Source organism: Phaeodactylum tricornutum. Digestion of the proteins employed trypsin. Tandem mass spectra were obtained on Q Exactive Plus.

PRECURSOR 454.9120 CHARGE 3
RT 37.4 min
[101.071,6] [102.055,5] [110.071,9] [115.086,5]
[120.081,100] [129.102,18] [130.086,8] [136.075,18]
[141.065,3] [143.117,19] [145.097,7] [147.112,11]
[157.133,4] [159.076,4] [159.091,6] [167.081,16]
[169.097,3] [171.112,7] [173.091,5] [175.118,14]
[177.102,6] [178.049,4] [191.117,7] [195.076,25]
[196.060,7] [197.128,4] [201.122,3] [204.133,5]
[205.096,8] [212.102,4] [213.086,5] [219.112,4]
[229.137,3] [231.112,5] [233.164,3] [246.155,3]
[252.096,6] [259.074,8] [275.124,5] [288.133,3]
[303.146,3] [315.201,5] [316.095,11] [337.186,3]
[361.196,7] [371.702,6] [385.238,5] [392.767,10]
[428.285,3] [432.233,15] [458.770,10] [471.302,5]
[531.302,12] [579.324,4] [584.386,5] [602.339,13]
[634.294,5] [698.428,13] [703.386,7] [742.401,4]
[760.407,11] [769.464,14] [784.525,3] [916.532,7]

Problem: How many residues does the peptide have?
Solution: Peptide length = 12 residues.

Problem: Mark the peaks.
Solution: 147.112 y1; 315.201 y3; 471.302 y4; 584.386 y5; 698.428 y6; 769.464 y7; 385.238 y7(2+); 916.532 y8; 458.770 y8(2+); 129.102 y1-18; 130.086 y1-17; 201.122 y2-17; 213.086 b2-64; 259.074 b2-18; 316.095 b3-18; 102.055 a1; 120.081 imm(F)

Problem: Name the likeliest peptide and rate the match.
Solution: EM[Oxidation]GLFANLRPAK, 99%

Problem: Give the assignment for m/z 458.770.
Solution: Peak at m/z 458.770, assigned y8(2+): the last 8 residues (FANLRPAK), charge 2+.